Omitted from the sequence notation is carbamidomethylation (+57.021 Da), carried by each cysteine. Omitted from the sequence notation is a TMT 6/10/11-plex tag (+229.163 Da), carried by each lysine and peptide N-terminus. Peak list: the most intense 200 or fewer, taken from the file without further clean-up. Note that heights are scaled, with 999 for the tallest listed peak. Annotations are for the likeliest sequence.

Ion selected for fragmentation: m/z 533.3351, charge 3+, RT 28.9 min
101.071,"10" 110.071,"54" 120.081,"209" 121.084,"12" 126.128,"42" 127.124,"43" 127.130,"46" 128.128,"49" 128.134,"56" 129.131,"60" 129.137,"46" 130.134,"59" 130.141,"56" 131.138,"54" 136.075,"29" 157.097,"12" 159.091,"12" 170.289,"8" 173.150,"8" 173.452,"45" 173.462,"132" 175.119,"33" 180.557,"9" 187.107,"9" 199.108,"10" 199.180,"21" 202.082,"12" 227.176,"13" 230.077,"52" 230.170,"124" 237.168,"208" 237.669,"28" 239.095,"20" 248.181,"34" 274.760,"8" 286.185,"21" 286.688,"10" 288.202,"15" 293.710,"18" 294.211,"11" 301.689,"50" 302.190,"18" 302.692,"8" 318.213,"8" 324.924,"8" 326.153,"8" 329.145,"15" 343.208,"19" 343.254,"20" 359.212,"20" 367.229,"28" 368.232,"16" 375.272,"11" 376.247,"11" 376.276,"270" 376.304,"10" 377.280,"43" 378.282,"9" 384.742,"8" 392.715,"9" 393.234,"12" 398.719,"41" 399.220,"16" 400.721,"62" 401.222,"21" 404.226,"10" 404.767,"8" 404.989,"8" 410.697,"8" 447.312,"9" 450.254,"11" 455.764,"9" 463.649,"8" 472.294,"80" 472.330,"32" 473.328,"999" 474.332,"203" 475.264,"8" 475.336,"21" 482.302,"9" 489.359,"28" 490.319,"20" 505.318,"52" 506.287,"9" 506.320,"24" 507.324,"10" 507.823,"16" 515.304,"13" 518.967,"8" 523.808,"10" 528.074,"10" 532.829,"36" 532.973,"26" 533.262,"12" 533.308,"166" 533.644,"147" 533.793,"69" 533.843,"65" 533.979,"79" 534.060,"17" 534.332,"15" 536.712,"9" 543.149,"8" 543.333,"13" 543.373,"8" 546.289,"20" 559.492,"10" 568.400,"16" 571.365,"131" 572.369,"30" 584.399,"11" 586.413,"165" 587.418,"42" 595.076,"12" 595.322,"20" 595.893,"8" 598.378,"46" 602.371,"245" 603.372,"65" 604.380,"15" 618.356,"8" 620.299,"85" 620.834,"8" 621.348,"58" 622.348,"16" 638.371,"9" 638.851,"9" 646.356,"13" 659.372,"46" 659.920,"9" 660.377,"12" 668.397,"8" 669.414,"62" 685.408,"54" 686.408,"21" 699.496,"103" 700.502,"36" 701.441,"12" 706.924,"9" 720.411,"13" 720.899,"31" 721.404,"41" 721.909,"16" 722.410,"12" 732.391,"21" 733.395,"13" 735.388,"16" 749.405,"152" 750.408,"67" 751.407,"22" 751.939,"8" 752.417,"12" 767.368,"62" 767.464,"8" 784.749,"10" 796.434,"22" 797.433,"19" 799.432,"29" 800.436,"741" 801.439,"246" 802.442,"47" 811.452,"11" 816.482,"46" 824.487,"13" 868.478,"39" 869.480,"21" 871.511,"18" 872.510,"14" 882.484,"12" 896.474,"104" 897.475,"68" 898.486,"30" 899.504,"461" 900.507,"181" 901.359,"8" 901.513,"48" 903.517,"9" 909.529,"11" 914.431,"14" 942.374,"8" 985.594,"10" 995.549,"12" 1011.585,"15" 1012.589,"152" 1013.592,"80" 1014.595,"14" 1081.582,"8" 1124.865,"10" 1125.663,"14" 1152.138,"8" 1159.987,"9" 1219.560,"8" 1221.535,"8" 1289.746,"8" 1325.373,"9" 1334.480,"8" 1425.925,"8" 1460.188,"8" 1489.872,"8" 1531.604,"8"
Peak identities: y1 +K at 376.276, y2 +P at 473.328, y2++ at 237.168, y3 +L at 586.413, y3++ at 293.710, y4 +I at 699.496, b1 +E at 359.212, b2 +L at 472.294, b3 +V at 571.365, b4 +N at 685.408, b5 +D at 800.436, b6 +V at 899.504, b7 +I at 1012.589, b8 +L at 1125.663, y3-H2O at 568.400, y7-H2O++ at 505.318, b6-NH3 at 882.484, a3 at 543.373, a6 at 871.511, int. IL-CO at 199.180, int. ND-CO at 202.082, int. IL at 227.176, int. ND at 230.077, int. VND at 329.145, whole tag at 230.170, reporter ion at 126.128, reporter ion at 127.124, reporter ion at 127.130, reporter ion at 128.128, reporter ion at 128.134, reporter ion at 129.131, reporter ion at 129.137, reporter ion at 130.134, reporter ion at 130.141, reporter ion at 131.138, y2++ iso1 at 237.669, y3++ iso1 at 294.211, y1 iso1 at 377.280, y1 iso2 at 378.282, y2 iso1 at 474.332, y2 iso2 at 475.336, b3 iso1 at 572.369, y3 iso1 at 587.418, b4 iso1 at 686.408, y4 iso1 at 700.502, b5 iso1 at 801.439, b5 iso2 at 802.442, a6 iso1 at 872.510, b6 iso1 at 900.507, b6 iso2 at 901.513, b7 iso1 at 1013.592, b7 iso2 at 1014.595
Plausible peptides:
- ELVNDVILPK (prob. 99%)
Elemental formula: C68[13C]8H130N14[15N]2O20
Theoretical neutral mass: 1596.9856 Da
Matched intensity: 58%
Bonds covered: 9 of 9
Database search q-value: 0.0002
From protein: Neurobeachin-like protein 1 (NBEAL1, Q6ZS30)
Residues: 2181-2190
Organism: Homo sapiens
Residues whose order the peaks leave open: none

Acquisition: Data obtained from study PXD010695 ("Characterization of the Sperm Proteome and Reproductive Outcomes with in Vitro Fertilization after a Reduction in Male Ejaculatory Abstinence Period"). The sample under study is from Homo sapiens. Experimental condition: material: sperm from semen; clinical group: normal. Proteolytic enzyme: trypsin. The instrument was Orbitrap Fusion, and the fragmentation method was HCD.